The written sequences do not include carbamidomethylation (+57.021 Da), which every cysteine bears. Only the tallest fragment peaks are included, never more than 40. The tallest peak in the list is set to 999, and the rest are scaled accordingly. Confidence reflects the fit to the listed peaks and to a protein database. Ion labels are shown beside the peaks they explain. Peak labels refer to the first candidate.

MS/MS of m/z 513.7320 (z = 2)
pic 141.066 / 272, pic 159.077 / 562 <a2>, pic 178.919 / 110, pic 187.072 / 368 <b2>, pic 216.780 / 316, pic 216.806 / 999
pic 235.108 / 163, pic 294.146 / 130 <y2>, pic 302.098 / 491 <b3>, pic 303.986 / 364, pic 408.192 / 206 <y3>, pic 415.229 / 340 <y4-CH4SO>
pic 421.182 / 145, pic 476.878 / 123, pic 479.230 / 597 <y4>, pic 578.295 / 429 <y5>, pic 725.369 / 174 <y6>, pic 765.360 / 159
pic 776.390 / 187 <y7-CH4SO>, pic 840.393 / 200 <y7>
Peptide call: GEDFVANM(ox)K (prob. 99%)
Modified residues: oxidation on M8
Error: +0.6 ppm
Intensity explained: 58%
Bond coverage: 6 of 8
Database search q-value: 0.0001
From protein: Malate dehydrogenase (mdh2, Q7T334)
Position in protein: 329-337
Observed mass: 1025.449 Da
Order not shown by the fragments: G1-E2, M8-K9

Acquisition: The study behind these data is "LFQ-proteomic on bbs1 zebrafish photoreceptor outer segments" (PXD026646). Sample organism: Danio rerio. Peptides were generated by digestion with trypsin. The measurements used Q Exactive HF as the mass spectrometer and HCD for fragmentation.